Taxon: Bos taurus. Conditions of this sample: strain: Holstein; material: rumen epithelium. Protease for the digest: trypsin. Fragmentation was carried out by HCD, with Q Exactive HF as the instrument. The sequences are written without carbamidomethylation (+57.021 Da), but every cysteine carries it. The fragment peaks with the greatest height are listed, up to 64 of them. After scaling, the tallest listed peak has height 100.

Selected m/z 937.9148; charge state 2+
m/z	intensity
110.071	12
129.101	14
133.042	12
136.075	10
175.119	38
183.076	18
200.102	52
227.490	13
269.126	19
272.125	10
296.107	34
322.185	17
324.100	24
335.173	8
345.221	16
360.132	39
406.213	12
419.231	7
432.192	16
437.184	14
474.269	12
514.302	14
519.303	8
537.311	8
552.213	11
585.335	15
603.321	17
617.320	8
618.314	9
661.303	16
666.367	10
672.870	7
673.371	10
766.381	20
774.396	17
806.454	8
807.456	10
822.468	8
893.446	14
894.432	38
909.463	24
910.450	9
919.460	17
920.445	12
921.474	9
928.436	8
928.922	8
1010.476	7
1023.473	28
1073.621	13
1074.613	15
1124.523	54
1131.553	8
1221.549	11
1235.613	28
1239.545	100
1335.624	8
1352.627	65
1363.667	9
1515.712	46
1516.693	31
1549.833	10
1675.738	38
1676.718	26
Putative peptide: AQCYLDTEQYEEAVR (99%)
PTMs: only the fixed ones
Chemical formula: C79H119N21O30S
Theoretical neutral mass: 1873.8152 Da
Share of listed intensity explained: 58%
Bonds covered: 12 of 14
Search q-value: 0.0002
Observed mass: 1873.815 Da
Peak identities: 133.042 (immonium C(cam)) | 136.075 (immonium Y) | 175.119 (y1) | 183.076 (b2-NH3) | 200.102 (b2) | 296.107 (internal CY-CO) | 324.100 (internal CY) | 345.221 (y3) | 360.132 (b3) | 437.184 (internal CYL) | 474.269 (y4) | 552.213 (internal CYLD) | 603.321 (y5) | 766.381 (y6) | 894.432 (y7) | 928.922 (parent-H2O^2+) | 1023.473 (y8) | 1124.523 (y9) | 1221.549 (y10-H2O) | 1239.545 (y10) | 1335.624 (y11-NH3) | 1352.627 (y11) | 1515.712 (y12) | 1675.738 (y13)